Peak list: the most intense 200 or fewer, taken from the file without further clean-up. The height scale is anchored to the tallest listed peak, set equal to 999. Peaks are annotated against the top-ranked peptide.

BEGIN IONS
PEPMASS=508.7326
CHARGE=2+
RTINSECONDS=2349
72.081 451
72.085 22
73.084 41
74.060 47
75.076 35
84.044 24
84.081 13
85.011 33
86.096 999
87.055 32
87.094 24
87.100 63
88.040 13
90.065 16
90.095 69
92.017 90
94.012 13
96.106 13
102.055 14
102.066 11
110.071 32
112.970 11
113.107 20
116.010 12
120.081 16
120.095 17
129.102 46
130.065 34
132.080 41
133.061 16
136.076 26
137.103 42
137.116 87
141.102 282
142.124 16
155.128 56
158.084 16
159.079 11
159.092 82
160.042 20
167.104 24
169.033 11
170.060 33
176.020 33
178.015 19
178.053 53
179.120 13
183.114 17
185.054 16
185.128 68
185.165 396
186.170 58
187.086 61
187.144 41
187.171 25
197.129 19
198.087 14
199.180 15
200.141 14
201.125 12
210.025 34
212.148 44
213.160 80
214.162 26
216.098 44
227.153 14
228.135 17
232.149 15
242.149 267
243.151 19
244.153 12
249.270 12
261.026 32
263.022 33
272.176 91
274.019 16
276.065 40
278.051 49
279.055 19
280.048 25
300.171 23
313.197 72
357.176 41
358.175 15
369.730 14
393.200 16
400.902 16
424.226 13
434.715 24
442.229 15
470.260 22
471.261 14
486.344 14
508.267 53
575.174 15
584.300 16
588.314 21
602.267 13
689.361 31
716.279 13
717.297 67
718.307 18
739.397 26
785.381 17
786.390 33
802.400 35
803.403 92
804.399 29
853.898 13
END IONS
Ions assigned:
155.128	y(1)
212.148	y(2)
313.197	y(3)
602.267	y(5)
717.297	y(6)
300.171	b(2)
137.116	y(1)-H2O
424.226	y(4)-H2O
272.176	a(2)
74.060	imm(T)
84.044	imm(E-H2O)
86.096	imm(L/I)
88.040	imm(D)
102.055	imm(E)
159.092	imm(W)
87.100	imm(L/I) iso1
Likeliest peptide: LWDC[+57.0215]ETGK[+8.0142] [toss-up]

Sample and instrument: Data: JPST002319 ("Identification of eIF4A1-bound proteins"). Sample species: Homo sapiens. Sample details: strain: HEK293; material: cells; extract: streptavidin pulldown; silac mix: light naive cells vs heavy SBP-tagged eIF4A1-expressing cells. The protein sample was treated with trypsin for digestion. The measurements were made on Q Exactive.